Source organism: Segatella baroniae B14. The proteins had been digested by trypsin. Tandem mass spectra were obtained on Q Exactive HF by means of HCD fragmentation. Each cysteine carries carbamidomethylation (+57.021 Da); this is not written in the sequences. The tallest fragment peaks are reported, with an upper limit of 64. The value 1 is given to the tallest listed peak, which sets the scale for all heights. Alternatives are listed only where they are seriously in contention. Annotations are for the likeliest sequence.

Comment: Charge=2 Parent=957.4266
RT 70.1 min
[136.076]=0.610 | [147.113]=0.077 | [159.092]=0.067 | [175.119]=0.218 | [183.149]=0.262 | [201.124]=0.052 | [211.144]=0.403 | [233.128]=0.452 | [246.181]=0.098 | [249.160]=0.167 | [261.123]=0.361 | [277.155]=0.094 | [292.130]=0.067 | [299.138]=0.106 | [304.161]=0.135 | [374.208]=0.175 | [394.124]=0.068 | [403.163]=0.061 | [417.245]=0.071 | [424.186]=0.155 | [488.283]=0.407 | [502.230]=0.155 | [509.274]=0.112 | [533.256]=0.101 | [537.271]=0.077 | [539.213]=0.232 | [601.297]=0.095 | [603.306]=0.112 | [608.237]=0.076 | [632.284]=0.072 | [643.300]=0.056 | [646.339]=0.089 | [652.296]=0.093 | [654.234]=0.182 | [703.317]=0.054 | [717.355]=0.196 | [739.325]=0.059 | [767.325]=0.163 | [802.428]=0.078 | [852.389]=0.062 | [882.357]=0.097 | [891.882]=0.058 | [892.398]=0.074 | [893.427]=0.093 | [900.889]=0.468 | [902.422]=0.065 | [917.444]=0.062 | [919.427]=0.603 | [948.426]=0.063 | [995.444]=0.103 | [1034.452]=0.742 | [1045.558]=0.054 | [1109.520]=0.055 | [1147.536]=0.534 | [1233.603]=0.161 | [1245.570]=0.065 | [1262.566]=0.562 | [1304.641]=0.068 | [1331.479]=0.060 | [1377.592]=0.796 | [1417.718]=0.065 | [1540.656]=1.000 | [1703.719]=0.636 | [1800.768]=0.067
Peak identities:
  175.12 y1+ +R
  304.16 y2+ +E
  417.25 y3+ +I
  488.28 y4+ +A
  603.31 y5+ +D
  717.36 y6+ +N
  919.43 y7+ +W[Oxidation]
  1034.45 y8+ +D
  1147.54 y9+ +L
  1262.57 y10+ +D
  1377.59 y11+ +D
  1540.66 y12+ +Y
  1703.72 y13+ +Y
  1800.77 y14+ +P
  900.89 y14++
  211.14 b2+ +LP
  374.21 b3+ +Y
  537.27 b4+ +Y
  652.30 b5+ +D
  767.33 b6+ +D
  995.44 b8+ +LD
  891.88 y14-H2O++
  183.15 a2+
  509.27 a4+
  739.33 a6+
  948.43 precursor-H2O++
  233.13 PY-CO internal
  261.12 PY internal
  394.12 YDD internal
  424.19 PYY internal
  539.21 PYYD internal
  136.08 immonium Y
  159.09 immonium W
Leading candidate: LPYYDDLDW[Oxidation]NDAIER
Confidence: 90%
Modified residues: oxidation on W9
Mass error: -4.8 ppm
Share of listed intensity explained: 79%
Backbone bonds with an ion: 14 of 14
From protein: Putative RagA protein (PBR_0001, D8DXH1)
Location: 323-337
Neutral mass: 1912.839 Da
Residues whose order the peaks leave open: none